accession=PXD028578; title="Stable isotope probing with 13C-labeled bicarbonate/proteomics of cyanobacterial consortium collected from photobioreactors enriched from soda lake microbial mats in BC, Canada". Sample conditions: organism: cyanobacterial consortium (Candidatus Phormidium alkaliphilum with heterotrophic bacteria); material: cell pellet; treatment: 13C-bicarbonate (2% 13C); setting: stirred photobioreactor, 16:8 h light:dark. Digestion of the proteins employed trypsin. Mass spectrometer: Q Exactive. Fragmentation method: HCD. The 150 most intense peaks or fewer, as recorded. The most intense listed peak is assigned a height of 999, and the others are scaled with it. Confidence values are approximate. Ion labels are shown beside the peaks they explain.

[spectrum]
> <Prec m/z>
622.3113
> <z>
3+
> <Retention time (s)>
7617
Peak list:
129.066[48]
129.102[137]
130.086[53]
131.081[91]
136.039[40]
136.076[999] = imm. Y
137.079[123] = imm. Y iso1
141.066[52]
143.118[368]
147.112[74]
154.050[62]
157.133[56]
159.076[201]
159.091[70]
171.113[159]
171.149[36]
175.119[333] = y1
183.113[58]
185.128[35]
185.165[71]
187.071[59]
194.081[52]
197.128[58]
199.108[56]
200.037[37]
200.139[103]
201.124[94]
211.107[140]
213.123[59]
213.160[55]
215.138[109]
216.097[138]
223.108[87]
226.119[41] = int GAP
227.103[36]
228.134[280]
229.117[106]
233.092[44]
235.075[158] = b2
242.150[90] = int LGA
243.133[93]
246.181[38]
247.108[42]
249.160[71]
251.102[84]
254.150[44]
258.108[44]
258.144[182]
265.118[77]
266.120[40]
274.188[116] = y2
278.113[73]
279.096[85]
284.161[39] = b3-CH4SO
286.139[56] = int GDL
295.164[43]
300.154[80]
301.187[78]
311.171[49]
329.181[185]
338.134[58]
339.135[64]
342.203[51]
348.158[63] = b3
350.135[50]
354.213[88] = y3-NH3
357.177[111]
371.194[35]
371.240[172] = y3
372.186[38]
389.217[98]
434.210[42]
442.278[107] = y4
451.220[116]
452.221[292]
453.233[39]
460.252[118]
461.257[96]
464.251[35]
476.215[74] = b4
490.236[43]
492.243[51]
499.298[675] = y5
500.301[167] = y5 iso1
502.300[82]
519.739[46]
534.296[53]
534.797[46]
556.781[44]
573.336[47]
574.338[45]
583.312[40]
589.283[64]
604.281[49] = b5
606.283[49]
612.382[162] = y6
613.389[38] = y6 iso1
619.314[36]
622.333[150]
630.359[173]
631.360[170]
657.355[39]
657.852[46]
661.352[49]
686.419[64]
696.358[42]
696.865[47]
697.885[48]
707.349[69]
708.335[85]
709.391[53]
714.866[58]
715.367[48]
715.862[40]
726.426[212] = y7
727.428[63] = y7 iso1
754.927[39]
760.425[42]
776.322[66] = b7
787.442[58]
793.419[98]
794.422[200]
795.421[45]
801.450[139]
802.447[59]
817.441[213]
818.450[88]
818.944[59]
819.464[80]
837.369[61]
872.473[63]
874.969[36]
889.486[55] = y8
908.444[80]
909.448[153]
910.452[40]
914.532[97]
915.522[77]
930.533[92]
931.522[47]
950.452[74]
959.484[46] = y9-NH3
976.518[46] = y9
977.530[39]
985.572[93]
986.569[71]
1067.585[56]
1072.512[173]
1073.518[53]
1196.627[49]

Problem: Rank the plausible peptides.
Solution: SM[+15.9949]LQQGDLSYNLGAPVR
Estimated probability: 0.99

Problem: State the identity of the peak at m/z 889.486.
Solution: You are looking at y8 at m/z 889.486, which corresponds to the last 8 residues (YNLGAPVR), charge 1+.

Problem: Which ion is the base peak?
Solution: The annotation at m/z 136.076 is imm. Y, which stands for the immonium ion of tyrosine.